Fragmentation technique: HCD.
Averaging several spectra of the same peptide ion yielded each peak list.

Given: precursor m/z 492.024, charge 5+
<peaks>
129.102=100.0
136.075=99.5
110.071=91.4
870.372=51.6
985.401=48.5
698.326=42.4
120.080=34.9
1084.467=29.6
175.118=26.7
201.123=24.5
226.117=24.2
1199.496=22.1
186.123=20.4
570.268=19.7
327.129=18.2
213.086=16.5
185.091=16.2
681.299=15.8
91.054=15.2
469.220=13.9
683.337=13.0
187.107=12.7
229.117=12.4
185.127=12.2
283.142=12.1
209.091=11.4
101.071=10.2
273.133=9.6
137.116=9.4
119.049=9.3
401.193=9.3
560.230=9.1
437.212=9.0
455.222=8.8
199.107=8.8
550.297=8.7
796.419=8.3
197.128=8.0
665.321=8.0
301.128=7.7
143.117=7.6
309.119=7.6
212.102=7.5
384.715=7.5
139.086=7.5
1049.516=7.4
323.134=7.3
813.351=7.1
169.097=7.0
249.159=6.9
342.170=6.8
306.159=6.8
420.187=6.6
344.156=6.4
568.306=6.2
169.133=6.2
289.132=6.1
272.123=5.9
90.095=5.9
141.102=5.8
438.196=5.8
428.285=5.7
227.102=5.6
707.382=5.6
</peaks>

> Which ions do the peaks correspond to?
y1 (175.118), y2 (306.159), y3 (469.220), y4 (570.268), y5 (698.326), y6 (813.351), y7 (870.372), y8 (985.401), y9 (1084.467), b3 (272.123), y2-17 (289.132), y5-17 (681.299), a2 (187.107), int HY-28 (273.133), int HY (301.128), immonium Q (101.071), immonium H (110.071), immonium F (120.080), immonium Y (136.075)

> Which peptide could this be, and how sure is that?
VDGLHYFSDDK[Label:13C(6)15N(2)]SVDGDQTYMR
Est. probability: 0.99
Lower-ranked matches: nothing close

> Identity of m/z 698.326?
At m/z 698.326 the ion is y5, which denotes the last 5 residues (QTYMR), charge 1+.

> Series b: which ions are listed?
b3.

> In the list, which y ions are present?
y1, y2, y3, y4, y5, y6, y7, y8 and y9.